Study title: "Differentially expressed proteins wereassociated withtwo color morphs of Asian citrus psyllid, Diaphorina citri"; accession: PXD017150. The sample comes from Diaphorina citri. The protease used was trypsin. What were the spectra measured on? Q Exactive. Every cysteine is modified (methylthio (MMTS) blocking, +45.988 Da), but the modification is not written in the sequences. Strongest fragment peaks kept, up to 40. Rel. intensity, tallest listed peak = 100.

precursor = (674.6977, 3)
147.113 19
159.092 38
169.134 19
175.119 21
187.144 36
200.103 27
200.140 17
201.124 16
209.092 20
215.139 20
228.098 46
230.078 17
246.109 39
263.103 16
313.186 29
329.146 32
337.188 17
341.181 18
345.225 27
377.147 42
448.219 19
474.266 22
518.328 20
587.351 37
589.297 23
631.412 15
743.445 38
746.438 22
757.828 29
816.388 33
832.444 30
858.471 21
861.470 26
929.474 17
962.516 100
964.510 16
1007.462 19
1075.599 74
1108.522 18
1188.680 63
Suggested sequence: SGTIFDNVLITDDIATAKK
Assignment confidence: firm
PTMs: none
Molecular formula: C89H148N22O31
Theoretical neutral mass: 2021.0681 Da
Precursor mass error: +1.6 ppm
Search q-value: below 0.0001
Protein match: Calreticulin (LOC103507061, A0A3Q0IT49)
Taxon: Diaphorina citri
Precursor neutral mass: 2021.071 Da
Residues the ladder does not order: S1-T3, F5-V8, A15-K18
Fragment assignments:
147.113: y1
518.328: y5
631.412: y6
746.438: y7
861.470: y8
962.516: y9
1075.599: y10
1188.680: y11
832.444: y15++
246.109: b3
228.098: b3-H2O
341.181: b4-H2O
816.388: b8-H2O
929.474: b9-H2O
187.144: internal-TI-CO
200.140: internal-AK
215.139: internal-TI
230.078: internal-DN
263.103: internal-FD
329.146: internal-DNV
377.147: internal-FDN